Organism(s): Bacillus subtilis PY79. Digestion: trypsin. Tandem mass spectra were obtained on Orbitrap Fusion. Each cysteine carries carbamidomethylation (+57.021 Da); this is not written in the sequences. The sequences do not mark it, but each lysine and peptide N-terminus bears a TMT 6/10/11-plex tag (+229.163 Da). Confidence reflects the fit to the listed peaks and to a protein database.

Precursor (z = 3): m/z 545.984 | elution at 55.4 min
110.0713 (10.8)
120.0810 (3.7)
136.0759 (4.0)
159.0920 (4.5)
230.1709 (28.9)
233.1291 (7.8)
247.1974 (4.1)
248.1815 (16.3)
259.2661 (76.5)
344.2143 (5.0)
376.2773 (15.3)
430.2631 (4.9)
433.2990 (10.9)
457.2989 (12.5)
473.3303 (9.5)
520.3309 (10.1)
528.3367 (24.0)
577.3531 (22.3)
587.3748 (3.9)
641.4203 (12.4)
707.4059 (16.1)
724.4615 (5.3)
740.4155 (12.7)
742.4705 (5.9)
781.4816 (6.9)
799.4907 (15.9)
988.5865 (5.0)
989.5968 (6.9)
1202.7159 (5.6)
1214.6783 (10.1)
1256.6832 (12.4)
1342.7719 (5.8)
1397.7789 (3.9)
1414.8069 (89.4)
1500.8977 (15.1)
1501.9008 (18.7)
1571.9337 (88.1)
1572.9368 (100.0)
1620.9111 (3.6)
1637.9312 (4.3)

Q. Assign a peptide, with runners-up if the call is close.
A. {"NIALTGPYGSGK": 0.90}

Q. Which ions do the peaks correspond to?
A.
Y immonium 136.0759
intact tag 230.1709
b1 344.2143
y1 376.2773
y2 433.2990
b2 457.2989
y3 520.3309
b3 528.3367
y4 577.3531
b4 641.4203
b5-H2O 724.4615
y5 740.4155
b5 742.4705
b6-H2O 781.4816
b6 799.4907

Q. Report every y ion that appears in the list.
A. y1, y2, y3, y4 and y5.

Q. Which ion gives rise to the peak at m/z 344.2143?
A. That peak, m/z 344.2143, is b1: the first residue (N), charge 1+.

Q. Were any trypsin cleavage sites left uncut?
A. No missed cleavages.